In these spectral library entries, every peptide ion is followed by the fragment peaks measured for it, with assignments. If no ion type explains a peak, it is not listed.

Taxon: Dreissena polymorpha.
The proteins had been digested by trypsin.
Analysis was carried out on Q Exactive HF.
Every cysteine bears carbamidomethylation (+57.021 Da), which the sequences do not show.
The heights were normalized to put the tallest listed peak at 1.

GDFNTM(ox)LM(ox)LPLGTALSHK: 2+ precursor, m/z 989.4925
  216.098 <0.064> int. NT
  225.099 <0.088> int. SH
  261.129 <0.049> int. M(ox)L
  262.120 <0.096> int. FN
  266.161 <0.054> y(2)-H2O
  284.172 <0.145> y(2)
  371.204 <0.221> y(3)
  408.163 <0.050> int. M(ox)LM(ox)
  484.289 <0.078> y(4)
  517.205 <0.058> b(5)-H2O
  535.214 <0.064> b(5)
  553.338 <0.028> int. PLGTAL
  555.330 <0.103> y(5)
  656.375 <0.060> y(6)
  713.401 <0.175> y(7)
  778.303 <0.047> b(7)-NH3
  826.482 <0.062> y(8)
  878.368 <0.053> b(8)-CH4SO
  905.523 <0.113> y(9)-H2O
  923.533 <1.000> y(9)
  957.493 <0.031> p-CH4SO++
  957.995 <0.050> p-CH4SO++ M+1
  1018.605 <0.029> y(10)-H2O
  1036.616 <0.311> y(10)
  1119.655 <0.162> y(11)-CH4SO
  1183.647 <0.149> y(11)
  1232.740 <0.130> y(12)-CH4SO
  1296.729 <0.151> y(12)
  1379.769 <0.079> y(13)-CH4SO
P(correct): 99%

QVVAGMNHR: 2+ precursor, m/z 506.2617
  72.082 <0.814> immonium V
  101.071 <0.121> a(1)
  110.071 <0.110> immonium H
  175.119 <0.634> y(1)
  200.140 <0.768> a(2)
  210.124 <0.433> b(2)-H2O
  228.134 <0.367> b(2)
  309.191 <0.100> b(3)-H2O
  310.177 <0.100> b(3)-NH3
  312.176 <0.105> y(2)
  343.164 <0.102> y(6)++
  426.220 <0.125> y(3)
  497.255 <0.084> p-H2O++
  614.281 <0.664> y(5)
  668.297 <0.097> y(6)-NH3
  685.322 <0.979> y(6)
  784.390 <1.000> y(7)
P(correct): 99%